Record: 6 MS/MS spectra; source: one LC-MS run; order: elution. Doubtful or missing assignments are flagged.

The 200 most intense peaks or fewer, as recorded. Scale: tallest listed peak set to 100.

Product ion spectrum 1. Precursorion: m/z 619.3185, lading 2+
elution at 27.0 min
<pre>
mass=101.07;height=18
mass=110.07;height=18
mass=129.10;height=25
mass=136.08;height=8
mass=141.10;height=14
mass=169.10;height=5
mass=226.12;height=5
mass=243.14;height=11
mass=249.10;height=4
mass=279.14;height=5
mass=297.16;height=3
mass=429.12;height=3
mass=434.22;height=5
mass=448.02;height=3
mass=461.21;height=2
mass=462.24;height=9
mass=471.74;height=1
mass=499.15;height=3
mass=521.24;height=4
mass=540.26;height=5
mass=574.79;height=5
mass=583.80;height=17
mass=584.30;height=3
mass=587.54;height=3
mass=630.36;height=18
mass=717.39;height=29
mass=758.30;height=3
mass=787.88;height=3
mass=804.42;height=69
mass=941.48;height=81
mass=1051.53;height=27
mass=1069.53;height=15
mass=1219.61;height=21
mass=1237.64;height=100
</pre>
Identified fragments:
y6	630.36
y7 +S	717.39
y8 +S	804.42
y9 +H	941.48
y10 +Q	1069.53
y11++ +P	583.80
b2 +AP	169.10
b3 +Q	297.16
b4 +H	434.22
b5 +S	521.24
y9-H2O++	462.24
y10-H2O	1051.53
y11-H2O++	574.79
b3-H2O	279.14
a2	141.10
int. PQ	226.12
imm. Q	101.07
imm. H	110.07
y11++ 13C	584.30
Sequence: APQHSSPSRSAL
Probability: 99%
Elemental formula: C51H84N18O18
Theoretical neutral mass: 1236.6211 Da
Mass error: +1.1 ppm

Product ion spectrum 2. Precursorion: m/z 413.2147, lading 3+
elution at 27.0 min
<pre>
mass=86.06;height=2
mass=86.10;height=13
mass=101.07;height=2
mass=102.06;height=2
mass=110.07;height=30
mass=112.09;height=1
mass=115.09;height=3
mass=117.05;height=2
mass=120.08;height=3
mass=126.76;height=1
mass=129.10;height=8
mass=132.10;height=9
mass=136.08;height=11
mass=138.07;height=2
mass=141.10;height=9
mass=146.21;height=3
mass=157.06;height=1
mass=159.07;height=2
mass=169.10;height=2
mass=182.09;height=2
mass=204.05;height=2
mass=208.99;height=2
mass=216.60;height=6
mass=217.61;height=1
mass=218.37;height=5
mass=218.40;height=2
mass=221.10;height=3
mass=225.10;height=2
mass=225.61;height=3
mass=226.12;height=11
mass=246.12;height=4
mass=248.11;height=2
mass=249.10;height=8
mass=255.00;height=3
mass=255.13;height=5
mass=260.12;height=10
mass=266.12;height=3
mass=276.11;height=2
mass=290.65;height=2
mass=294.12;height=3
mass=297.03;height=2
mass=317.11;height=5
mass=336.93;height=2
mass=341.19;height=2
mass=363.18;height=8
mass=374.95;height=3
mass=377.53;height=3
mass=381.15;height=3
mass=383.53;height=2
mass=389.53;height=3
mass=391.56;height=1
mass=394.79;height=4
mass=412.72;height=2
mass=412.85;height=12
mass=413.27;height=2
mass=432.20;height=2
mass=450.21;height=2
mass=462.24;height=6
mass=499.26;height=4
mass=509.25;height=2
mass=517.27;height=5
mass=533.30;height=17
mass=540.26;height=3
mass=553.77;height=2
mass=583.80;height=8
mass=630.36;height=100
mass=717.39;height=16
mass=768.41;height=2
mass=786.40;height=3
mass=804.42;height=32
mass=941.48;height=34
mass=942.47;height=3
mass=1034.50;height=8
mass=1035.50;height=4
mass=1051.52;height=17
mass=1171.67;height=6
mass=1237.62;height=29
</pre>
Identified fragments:
y1 +L	132.10
y5	533.30
y6 +P	630.36
y7 +S	717.39
y8 +S	804.42
y9 +H	941.48
y11++ +PQ	583.80
y11+++	389.53
b2 +AP	169.10
b4++ +QH	217.61
b11++	553.77
y8-H2O	786.40
y9-H2O++	462.24
y10-H2O	1051.52
b10-H2O++	509.25
a2	141.10
p	1237.62
int. HS	225.10
int. PQ	226.12
int. QH	266.12
int. PQH	363.18
int. PQHS	450.21
int. PSRSA	499.26
imm. L/I	86.10
imm. Q	101.07
imm. H	110.07
imm. R-NH3	112.09
Sequence: APQHSSPSRSAL
Probability: 99%
Elemental formula: C51H84N18O18
Theoretical neutral mass: 1236.6211 Da
Mass error: +0.9 ppm

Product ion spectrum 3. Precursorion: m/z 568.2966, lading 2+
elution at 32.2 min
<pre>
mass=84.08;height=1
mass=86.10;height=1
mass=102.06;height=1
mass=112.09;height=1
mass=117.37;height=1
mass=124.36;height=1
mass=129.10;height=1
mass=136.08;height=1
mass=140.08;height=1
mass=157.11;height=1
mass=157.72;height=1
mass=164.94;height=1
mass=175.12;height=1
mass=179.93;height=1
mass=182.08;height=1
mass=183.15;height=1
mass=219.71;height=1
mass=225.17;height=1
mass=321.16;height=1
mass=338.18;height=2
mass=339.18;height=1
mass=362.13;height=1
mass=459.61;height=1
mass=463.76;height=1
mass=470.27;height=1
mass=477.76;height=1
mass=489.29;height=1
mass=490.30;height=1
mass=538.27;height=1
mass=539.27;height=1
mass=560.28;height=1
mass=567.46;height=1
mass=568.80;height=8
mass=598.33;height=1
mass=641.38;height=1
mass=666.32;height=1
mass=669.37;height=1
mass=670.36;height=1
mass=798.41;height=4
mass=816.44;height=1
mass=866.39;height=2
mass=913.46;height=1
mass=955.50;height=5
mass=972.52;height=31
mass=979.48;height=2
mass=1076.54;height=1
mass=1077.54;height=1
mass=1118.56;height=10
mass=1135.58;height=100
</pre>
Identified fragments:
y1 +Y	182.08
y2 +R	338.18
y4 +AE	538.27
y5 +Q	666.32
y7 +AE	866.39
y8 +L	979.48
b4	470.27
b5 +Q	598.33
b6 +A	669.37
b7 +E	798.41
b8++ +R	477.76
y2-NH3	321.16
p	1135.58
imm. L/I	86.10
imm. E	102.06
imm. R-NH3	112.09
imm. Y	136.08
y4 13C	539.27
Sequence: RLAEQAERY
Probability: 90%
Elemental formula: C48H78N16O16
Theoretical neutral mass: 1134.5782 Da
Mass error: +0.4 ppm

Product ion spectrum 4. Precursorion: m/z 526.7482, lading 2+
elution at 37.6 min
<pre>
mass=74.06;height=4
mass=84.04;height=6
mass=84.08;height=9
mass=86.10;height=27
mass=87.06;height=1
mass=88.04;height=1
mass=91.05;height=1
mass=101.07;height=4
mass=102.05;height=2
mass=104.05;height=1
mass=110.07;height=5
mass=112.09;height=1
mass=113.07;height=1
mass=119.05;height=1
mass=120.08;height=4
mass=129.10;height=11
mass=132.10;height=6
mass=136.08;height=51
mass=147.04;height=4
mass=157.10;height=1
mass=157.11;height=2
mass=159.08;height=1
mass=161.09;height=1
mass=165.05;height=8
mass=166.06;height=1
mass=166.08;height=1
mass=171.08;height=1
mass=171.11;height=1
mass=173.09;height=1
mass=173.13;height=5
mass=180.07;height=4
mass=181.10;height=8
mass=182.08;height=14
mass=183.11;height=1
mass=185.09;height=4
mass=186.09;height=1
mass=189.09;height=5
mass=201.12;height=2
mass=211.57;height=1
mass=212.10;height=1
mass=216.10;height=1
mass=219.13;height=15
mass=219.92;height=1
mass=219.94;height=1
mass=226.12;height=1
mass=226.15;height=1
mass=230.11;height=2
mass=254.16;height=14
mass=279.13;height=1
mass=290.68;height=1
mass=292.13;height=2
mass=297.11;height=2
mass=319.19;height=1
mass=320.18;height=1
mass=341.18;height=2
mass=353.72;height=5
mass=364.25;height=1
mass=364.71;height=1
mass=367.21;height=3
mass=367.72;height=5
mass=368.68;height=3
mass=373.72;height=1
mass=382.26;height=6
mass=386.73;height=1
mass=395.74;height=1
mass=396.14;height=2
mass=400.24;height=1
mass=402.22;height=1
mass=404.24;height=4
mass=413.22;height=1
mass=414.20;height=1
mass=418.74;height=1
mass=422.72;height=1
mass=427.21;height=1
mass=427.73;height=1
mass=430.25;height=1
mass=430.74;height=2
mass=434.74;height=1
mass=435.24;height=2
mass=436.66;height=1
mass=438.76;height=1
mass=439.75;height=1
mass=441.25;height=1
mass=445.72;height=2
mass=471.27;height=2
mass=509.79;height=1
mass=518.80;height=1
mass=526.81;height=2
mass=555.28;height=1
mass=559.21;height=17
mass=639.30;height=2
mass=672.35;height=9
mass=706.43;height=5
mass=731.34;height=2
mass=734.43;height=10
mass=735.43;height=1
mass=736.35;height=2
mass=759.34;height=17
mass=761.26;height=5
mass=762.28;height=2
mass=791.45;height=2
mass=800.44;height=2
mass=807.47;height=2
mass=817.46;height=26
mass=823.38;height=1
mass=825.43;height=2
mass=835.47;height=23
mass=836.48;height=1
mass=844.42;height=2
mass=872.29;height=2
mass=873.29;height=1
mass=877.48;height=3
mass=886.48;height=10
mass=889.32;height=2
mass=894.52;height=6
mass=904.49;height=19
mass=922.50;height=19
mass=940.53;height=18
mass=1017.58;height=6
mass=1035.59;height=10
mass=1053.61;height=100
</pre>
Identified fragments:
y1 +Y	182.08
y2 +D	297.11
y5 +DKV	639.30
y6 +P	736.35
y6++	368.68
y7 +S	823.38
b2 +QT	230.11
b4 +SP	414.20
b2-H2O	212.10
b8-H2O++	427.21
a1	101.07
imm. T	74.06
imm. Q-NH3	84.04
imm. K-NH3	84.08
imm. D	88.04
imm. Y	136.08
Sequence: QTSPDKVDY
Probability: 70%
Close rivals: another sequence or form (prob. 30%)

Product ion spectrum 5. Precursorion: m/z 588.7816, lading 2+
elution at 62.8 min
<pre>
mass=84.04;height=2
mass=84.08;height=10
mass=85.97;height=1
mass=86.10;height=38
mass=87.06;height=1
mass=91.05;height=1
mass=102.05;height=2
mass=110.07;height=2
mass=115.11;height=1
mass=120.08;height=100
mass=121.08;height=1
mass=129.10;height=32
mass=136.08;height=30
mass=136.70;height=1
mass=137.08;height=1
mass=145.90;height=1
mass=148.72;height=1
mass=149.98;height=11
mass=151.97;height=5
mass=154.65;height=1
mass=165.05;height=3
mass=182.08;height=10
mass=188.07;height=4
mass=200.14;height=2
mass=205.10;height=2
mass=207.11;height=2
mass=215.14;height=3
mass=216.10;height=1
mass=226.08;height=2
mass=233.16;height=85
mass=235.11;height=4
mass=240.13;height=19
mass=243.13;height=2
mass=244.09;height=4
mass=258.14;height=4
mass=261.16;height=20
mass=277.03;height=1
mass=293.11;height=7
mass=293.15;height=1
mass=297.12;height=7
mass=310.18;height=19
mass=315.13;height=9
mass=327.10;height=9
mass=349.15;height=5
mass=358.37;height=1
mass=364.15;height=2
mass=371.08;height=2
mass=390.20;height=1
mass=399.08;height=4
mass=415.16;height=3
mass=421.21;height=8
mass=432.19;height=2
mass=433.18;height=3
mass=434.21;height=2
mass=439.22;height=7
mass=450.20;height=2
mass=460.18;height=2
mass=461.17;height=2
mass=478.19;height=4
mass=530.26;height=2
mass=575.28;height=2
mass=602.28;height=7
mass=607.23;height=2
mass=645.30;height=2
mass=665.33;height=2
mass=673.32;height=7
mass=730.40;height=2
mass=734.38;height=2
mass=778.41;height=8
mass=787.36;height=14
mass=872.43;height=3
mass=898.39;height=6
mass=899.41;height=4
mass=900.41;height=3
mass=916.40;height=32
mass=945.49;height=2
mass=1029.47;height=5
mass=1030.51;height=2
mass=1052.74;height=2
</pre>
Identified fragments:
y1 +Y	182.08
y2 +K	310.18
y3 +E	439.22
y4 +Y	602.28
y5 +A	673.32
y6 +N	787.36
y7 +E	916.40
y8 +L	1029.47
b2 +FL	261.16
b3 +E	390.20
b5 +NA	575.28
y2-NH3	293.15
y3-H2O	421.21
y7-H2O	898.39
y7-NH3++	450.20
a2	233.16
int. AY-CO	207.11
int. LE-CO	215.14
int. EN-CO	216.10
int. EN-H2O	226.08
int. AY	235.11
int. EK-H2O	240.13
int. LE	243.13
int. EN	244.09
int. EK	258.14
int. YE	293.11
int. ENA-H2O	297.12
int. ENA	315.13
int. NAY	349.15
int. AYE	364.15
int. ENAY	478.19
imm. E-H2O	84.04
imm. K-NH3	84.08
imm. L/I	86.10
imm. N	87.06
imm. E	102.05
imm. F	120.08
imm. Y	136.08
imm. F 13C	121.08
imm. Y 13C	137.08
Sequence: FLENAYEKY
Probability: 99%
Elemental formula: C56H77N11O17
Theoretical neutral mass: 1175.5499 Da
Mass error: -1.1 ppm

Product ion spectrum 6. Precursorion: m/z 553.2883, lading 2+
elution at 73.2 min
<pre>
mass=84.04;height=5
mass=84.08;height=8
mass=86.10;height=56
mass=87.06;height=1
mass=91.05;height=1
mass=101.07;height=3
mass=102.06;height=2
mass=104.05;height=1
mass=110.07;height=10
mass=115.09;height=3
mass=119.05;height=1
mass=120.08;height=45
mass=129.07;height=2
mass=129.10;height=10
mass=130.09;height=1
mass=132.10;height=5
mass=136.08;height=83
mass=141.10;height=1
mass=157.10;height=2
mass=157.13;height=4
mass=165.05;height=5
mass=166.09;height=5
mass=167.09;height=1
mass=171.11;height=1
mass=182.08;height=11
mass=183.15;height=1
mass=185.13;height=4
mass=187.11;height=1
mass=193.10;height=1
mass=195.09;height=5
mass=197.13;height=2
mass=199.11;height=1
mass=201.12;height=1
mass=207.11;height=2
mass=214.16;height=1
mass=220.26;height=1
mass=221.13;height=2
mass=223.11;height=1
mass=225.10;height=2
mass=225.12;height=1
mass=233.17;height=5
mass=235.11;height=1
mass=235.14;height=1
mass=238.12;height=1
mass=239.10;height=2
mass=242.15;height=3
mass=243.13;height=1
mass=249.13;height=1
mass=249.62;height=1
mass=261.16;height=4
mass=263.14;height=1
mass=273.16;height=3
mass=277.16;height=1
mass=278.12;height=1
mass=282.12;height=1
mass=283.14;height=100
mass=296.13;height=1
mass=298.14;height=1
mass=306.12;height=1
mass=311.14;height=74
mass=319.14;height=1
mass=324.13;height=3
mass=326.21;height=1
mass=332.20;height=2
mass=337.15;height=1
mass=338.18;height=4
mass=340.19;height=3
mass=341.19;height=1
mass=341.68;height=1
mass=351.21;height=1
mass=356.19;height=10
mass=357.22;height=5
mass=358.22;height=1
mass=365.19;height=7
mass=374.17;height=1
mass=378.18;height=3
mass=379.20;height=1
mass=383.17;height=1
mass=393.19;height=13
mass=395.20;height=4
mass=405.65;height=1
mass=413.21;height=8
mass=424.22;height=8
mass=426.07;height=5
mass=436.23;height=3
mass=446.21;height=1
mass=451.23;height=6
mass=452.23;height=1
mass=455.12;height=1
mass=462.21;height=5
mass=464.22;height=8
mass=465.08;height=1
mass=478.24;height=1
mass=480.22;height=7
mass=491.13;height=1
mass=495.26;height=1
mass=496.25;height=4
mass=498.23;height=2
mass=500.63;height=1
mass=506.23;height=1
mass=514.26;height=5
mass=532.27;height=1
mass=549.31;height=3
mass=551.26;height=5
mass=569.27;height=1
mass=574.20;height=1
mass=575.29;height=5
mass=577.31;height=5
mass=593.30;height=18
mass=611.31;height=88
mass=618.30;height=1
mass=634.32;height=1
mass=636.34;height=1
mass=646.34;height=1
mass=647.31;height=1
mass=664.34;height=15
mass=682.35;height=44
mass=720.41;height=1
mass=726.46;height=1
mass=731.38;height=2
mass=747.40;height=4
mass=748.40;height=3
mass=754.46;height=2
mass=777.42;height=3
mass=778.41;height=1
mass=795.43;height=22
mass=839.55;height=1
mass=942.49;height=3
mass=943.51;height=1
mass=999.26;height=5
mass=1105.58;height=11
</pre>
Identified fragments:
y1 +L	132.10
y3 +HS	356.19
y4 +G	413.21
y5 +T	514.26
y6 +P	611.31
y7 +A	682.35
y7++	341.68
y8 +I	795.43
b2 +YF	311.14
b3 +I	424.22
b4 +A	495.26
y2-H2O	201.12
y3-H2O	338.18
y4-H2O	395.20
y5-H2O	496.25
y6-H2O	593.30
y7-H2O	664.34
y8-H2O	777.42
a2	283.14
int. IA-CO	157.13
int. GH-CO	167.09
int. PT-CO	171.11
int. IA	185.13
int. GH	195.09
int. PT	199.11
int. HS	225.10
int. FI-CO	233.17
int. FI	261.16
int. TGH-H2O	278.12
int. GHS	282.12
int. TGH	296.13
int. FIA	332.20
int. TGHS	383.17
int. PTGH	393.19
int. PTGHS	480.22
imm. L/I	86.10
imm. H	110.07
imm. F	120.08
imm. Y	136.08
Sequence: YFIAPTGHSL
Probability: 99%
Elemental formula: C53H76N12O14
Theoretical neutral mass: 1104.5604 Da
Mass error: +1.5 ppm

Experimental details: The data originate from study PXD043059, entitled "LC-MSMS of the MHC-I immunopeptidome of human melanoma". Taxonomy: Homo sapiens. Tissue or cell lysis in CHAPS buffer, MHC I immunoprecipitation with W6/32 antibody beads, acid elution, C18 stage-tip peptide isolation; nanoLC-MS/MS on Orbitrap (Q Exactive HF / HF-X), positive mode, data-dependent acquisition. Proteolytic digestion was not part of the sample preparation.